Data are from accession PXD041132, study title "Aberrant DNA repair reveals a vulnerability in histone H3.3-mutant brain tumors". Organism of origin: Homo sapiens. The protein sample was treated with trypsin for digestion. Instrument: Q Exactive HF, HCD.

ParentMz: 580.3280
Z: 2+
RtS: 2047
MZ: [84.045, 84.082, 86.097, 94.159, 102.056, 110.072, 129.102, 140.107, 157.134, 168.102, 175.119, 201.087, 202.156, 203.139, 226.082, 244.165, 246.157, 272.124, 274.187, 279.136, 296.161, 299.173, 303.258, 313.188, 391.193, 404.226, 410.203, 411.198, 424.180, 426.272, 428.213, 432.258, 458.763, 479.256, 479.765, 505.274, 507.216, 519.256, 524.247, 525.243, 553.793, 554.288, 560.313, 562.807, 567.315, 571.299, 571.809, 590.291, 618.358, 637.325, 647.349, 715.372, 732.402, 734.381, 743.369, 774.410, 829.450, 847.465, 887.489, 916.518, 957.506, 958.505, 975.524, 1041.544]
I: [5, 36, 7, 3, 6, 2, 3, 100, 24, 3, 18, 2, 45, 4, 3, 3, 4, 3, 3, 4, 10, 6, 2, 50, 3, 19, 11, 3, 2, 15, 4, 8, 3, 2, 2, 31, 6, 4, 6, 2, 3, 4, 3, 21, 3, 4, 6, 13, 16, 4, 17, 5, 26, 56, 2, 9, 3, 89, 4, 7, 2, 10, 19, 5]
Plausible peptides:
1. K(+56.03)QLSSQGTVR, 90%
Modified residues: propionylation on K1
Monoisotopic mass: 1158.6357 Da
Share of listed intensity explained: 43%
Backbone bonds with an ion: 8 of 9
Protein: E3 ubiquitin-protein ligase makorin-2 (MKRN2, Q9H000)
Assignments: immonium Q-NH3 84.045, immonium L/I 86.097, a1 157.134, y1 175.119, y2 274.187, b2-NH3 296.161, b2 313.188, b3 426.272, y4 432.258, y9-H2O++ 479.256, y5 560.313, parent-NH3++ 571.809, y6 647.349, y7 734.381, y8-H2O 829.450, y8 847.465, y9-H2O 957.506, y9-NH3 958.505, y9 975.524